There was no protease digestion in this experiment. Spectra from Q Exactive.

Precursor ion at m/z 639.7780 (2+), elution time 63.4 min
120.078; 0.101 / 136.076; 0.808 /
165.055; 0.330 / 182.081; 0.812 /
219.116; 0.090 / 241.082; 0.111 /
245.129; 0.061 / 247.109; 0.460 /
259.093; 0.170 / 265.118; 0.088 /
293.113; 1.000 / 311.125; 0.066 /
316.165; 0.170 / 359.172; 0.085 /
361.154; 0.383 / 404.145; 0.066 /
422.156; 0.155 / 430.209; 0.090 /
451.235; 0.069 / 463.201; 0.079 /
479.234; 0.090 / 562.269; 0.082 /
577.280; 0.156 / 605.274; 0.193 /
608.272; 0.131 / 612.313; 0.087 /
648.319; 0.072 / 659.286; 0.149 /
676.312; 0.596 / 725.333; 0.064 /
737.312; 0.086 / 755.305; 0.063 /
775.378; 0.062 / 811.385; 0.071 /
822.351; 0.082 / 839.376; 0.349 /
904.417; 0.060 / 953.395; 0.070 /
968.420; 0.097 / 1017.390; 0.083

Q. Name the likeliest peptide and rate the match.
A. M(ox)VNPFAYEEY
Confidence in the match: almost certain, 99%

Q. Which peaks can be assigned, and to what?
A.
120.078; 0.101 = ? / 136.076; 0.808 = imm. Y /
165.055; 0.330 = ? / 182.081; 0.812 = y1 /
219.116; 0.090 = a2 / 241.082; 0.111 = int. EE-H2O /
245.129; 0.061 = int. PF / 247.109; 0.460 = b2 /
259.093; 0.170 = int. EE / 265.118; 0.088 = ? /
293.113; 1.000 = y2-H2O / 311.125; 0.066 = y2 /
316.165; 0.170 = int. PFA / 359.172; 0.085 = int. NPF /
361.154; 0.383 = b3 / 404.145; 0.066 = ? /
422.156; 0.155 = y3-H2O / 430.209; 0.090 = int. NPFA /
451.235; 0.069 = ? / 463.201; 0.079 = ? /
479.234; 0.090 = ? / 562.269; 0.082 = ? /
577.280; 0.156 = a5 / 605.274; 0.193 = b5 /
608.272; 0.131 = int. PFAYE / 612.313; 0.087 = b6-CH4SO /
648.319; 0.072 = a6 / 659.286; 0.149 = b6-NH3 /
676.312; 0.596 = b6 / 725.333; 0.064 = ? /
737.312; 0.086 = int. PFAYEE / 755.305; 0.063 = ? /
775.378; 0.062 = b7-CH4SO / 811.385; 0.071 = a7 /
822.351; 0.082 = b7-NH3 / 839.376; 0.349 = b7 /
904.417; 0.060 = b8-CH4SO / 953.395; 0.070 = ? /
968.420; 0.097 = b8 / 1017.390; 0.083 = ?

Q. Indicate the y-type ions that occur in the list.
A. y1 and y2.

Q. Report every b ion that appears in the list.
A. b2, b3, b5, b6, b7 and b8.

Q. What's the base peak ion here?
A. The identity of the m/z 293.113 peak is y2-H2O: the last 2 residues (EY), charge 1+ after loss of water.